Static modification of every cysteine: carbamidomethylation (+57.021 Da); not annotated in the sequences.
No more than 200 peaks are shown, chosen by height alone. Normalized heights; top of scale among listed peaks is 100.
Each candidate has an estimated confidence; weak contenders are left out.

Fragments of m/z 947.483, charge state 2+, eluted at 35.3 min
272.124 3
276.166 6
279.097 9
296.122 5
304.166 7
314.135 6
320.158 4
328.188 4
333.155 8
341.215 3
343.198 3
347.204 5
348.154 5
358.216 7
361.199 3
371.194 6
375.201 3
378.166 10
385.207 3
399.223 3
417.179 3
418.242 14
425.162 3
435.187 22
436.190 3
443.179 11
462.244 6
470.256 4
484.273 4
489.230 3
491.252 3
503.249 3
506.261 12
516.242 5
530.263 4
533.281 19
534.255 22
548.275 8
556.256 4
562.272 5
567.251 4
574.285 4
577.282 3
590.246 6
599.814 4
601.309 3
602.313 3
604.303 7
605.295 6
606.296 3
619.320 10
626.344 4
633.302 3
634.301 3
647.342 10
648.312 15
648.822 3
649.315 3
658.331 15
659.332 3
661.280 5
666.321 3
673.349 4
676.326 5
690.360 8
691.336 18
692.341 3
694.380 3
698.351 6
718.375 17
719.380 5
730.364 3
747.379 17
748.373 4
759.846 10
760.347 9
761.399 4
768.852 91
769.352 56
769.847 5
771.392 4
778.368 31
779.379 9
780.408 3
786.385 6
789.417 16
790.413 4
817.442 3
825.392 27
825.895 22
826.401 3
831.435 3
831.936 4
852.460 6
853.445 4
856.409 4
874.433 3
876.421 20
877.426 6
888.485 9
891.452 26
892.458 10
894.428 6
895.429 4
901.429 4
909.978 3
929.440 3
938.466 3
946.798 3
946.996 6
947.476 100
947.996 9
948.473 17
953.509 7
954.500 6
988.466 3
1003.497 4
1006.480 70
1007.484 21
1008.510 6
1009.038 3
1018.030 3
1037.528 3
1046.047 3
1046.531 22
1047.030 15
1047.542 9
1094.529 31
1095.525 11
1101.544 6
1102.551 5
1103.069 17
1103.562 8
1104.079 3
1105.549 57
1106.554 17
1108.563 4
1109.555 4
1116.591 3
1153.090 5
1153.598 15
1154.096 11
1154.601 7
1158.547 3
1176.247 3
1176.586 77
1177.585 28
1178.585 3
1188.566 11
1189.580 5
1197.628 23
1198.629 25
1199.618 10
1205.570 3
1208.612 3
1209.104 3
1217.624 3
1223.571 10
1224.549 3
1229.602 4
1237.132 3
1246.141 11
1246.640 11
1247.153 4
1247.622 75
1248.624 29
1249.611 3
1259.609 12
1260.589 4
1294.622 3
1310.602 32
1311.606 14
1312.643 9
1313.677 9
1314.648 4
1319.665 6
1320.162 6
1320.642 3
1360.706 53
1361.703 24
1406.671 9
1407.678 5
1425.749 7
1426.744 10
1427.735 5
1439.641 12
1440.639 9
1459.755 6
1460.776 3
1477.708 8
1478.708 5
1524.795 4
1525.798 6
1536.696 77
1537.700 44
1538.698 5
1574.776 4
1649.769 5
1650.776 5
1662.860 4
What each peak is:
- y2, 276.166
- y3, 347.204
- y4, 418.242
- y6, 604.303
- y7, 691.336
- y8, 778.368
- y9, 891.452
- y10, 1006.480
- y11, 1105.549
- y12, 1176.586
- y13, 1247.622
- y14, 1360.706
- b3, 320.158
- b4, 435.187
- b5, 534.255
- b6, 647.342
- b7, 718.375
- b8, 789.417
- b9, 888.485
- b11, 1116.591
- y9-17, 874.433
- y10-18, 988.466
- y13-18, 1229.602
- b4-18, 417.179
- b5-18, 516.242
- a5, 506.261
- parent-18(2+), 938.466
- parent(2+), 947.476
- internal-DVL, 328.188
- internal-VYD, 378.166
- internal-DVLA, 399.223
- internal-YDVL, 491.252
- b4+i, 436.190
- y7+i, 692.341
- b7+i, 719.380
- b8+i, 790.413
- y9+i, 892.458
- y10+i, 1007.484
- y11+i, 1106.554
- y12+i, 1177.585
- y12+2i, 1178.585
- y13+i, 1248.624
- y14+i, 1361.703
Suggested sequence: GVYDVLAAVDLSSADAATR, very strong, 99%
PTMs: none; Elemental formula: C81H132N22O30; Explained intensity: 39%; Backbone bonds with an ion: 14 of 18; Protein match: Peptidase, M3 (Thimet oligopeptidase) family (MXAN_7104, Q1CWK6); Protein positions: 100-118; Species: Myxococcus xanthus; Neutral mass: 1892.951 Da
Likely also present: LMLPESEFAEVDATWR (2+, m/z 947.46): b3 358.216, y2 361.199, y3 462.244, y4 533.281, y5 648.312, y6 747.379, y7 876.421, y9 1094.529, y10 1223.571, y11 1310.602, y12 1439.641, y13 1536.696, y14 1649.769

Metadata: The sample derives from Myxococcus xanthus DK 1622. The sample: strain: DK1622 background; material: cells. Digestion: trypsin. The instrument in this experiment was Orbitrap Exploris 480; ions were fragmented by HCD.